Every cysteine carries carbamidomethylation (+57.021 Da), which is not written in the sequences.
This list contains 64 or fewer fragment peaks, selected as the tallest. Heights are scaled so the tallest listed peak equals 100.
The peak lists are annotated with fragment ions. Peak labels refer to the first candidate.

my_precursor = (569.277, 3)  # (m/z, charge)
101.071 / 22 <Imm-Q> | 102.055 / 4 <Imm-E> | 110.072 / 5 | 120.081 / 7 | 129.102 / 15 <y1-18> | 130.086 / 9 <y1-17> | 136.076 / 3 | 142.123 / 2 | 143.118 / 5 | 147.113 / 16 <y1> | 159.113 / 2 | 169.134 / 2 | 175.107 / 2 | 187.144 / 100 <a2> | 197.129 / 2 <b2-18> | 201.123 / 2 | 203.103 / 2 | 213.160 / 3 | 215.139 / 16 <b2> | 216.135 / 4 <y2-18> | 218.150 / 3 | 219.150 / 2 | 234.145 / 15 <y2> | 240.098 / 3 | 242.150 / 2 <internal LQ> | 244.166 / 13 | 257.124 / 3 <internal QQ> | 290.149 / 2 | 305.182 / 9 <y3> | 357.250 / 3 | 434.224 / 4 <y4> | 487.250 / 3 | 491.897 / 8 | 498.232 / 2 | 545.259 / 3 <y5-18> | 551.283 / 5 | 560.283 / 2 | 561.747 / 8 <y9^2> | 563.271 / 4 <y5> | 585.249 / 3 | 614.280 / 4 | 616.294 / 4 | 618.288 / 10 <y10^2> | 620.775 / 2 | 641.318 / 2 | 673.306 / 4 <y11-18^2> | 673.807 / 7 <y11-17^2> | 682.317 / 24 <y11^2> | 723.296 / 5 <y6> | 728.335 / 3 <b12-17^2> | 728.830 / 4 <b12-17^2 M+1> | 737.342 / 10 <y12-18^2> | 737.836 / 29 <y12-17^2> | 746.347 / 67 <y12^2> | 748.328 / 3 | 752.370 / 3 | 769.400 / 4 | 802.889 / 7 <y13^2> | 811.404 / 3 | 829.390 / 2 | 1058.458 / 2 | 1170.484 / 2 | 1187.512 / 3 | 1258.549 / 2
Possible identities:
#1 TLQQLRQDCEEASK, probability 99%
Modifications: only the fixed ones | Formula: C68H116N22O27S | Calculated mass: 1704.8101 Da | Bonds covered: 11 of 13 | Protein: Cingulin (CGN, Q9P2M7) | Protein positions: 689-702 | Neutral mass: 1704.809 Da

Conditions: Derived from Homo sapiens. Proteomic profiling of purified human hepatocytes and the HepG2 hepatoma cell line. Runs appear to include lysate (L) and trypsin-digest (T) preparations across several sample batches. Sample conditions: method: Q Exactive, LC-MS/MS. Proteins were subjected to digestion with trypsin. Dissociation method: HCD.